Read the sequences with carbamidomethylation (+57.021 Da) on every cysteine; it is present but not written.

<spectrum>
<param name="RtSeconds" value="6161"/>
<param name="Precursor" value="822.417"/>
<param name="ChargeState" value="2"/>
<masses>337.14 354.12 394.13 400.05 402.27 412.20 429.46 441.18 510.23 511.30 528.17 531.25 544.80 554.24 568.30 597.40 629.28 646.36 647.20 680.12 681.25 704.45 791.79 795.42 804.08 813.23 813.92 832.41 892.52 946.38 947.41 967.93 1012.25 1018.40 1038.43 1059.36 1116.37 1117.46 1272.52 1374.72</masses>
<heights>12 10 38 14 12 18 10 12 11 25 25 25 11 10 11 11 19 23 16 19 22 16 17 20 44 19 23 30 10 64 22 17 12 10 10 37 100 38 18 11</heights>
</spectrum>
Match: QAATGVGLNWDENLR
Confidence in the match: 0.99
Elemental formula: C70H110N22O24; Intensity explained: 63%; Bonds covered: 8 of 14; Order not shown by the fragments: Q1-T4, G5-V6, N13-R15
Marked peaks:
1116.37	y9
946.38	y7
1117.46	y9 isotope
1059.36	y8
832.41	y6
531.25	y4
511.30	b6-NH3
528.17	b6
646.36	y5
947.41	y7 isotope
681.25	b8-NH3
795.42	b9-NH3
629.28	y5-NH3
813.23	precursor-H2O^2+
412.20	b5-NH3
1272.52	y11
402.27	y3
510.23	b6-H2O
568.30	b7-NH3
354.12	b4-H2O

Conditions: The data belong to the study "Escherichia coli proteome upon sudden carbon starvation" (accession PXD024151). Sample species: Escherichia coli. Recorded for this sample: material: cells. Proteolysis was carried out with trypsin. Note that the data were acquired on LTQ Orbitrap Elite with CID fragmentation. Fragments were measured at unit resolution, so match them within 0.5 m/z.